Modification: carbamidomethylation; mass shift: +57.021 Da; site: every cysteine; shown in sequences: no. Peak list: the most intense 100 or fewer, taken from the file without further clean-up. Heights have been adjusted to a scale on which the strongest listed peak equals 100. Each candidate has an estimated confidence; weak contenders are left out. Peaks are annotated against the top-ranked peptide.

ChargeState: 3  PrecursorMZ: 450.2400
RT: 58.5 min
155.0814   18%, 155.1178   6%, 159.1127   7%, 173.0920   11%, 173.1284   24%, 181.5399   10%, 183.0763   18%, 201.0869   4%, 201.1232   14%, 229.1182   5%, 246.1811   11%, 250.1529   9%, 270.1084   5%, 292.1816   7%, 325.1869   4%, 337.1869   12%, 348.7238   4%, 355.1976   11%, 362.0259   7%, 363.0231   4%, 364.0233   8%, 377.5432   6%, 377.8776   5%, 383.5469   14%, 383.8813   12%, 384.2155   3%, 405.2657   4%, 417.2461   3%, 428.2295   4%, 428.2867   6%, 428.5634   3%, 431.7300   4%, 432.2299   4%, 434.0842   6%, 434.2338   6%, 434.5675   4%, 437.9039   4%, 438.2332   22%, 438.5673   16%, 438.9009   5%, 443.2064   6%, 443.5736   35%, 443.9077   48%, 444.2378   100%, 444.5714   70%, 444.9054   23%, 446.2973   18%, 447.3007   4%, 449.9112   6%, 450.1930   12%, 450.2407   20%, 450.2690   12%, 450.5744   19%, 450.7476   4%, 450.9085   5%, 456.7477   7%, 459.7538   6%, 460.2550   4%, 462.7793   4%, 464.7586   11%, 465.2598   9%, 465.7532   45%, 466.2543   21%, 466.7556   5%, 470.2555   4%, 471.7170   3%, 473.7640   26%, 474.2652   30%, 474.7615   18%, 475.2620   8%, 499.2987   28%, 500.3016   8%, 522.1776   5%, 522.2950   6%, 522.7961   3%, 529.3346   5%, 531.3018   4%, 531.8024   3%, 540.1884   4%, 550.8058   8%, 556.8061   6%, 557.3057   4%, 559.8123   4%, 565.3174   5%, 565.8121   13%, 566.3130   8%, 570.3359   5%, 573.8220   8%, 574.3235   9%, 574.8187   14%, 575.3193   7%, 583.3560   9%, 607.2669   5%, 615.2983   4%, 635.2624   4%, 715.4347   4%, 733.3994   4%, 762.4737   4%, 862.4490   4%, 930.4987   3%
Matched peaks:
246.1811	y2+ +VK
446.2973	y4+ +SI
583.3560	y5+ +H
292.1816	y5++
348.7238	y6++ +L
405.2657	y7++ +I
531.3018	y9++ +ID[+23.9581]
574.8187	y10++ +S
383.5469	y10+++
201.0869	b2+ +EA
540.1884	b5+ +SID[+23.9581]
428.2867	y4-H2O+
930.4987	y8-H2O+
465.7532	y8-H2O++
522.2950	y9-H2O++
565.8121	y10-H2O++
183.0763	b2-H2O+
270.1084	b3-H2O+
522.1776	b5-H2O+
635.2624	b6-H2O+
443.2064	b8-H2O++
173.0920	a2+
444.2378	precursor-H2O+++
450.2407	precursor+++
383.8813	y10+++ isotope
384.2155	y10+++ 2nd isotope
444.5714	precursor-H2O+++ isotope
444.9054	precursor-H2O+++ 2nd isotope
447.3007	y4+ isotope
450.5744	precursor+++ isotope
450.9085	precursor+++ 2nd isotope
466.2543	y8-H2O++ isotope
466.7556	y8-H2O++ 2nd isotope
522.7961	y9-H2O++ isotope
531.8024	y9++ isotope
566.3130	y10-H2O++ isotope
575.3193	y10++ isotope
Candidates, best first: {"EASIDILHSIVK, carrying an aluminium ion in place of three protons (+23.958 Da) at an undetermined site": "90%"}
Protein: 26S proteasome non-ATPase regulatory subunit 11 (PSMD11, O00231) | Position in protein: 21-32

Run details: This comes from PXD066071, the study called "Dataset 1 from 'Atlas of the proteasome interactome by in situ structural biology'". Biological source: Homo sapiens. Digestion protease: trypsin. Spectra from Orbitrap Eclipse.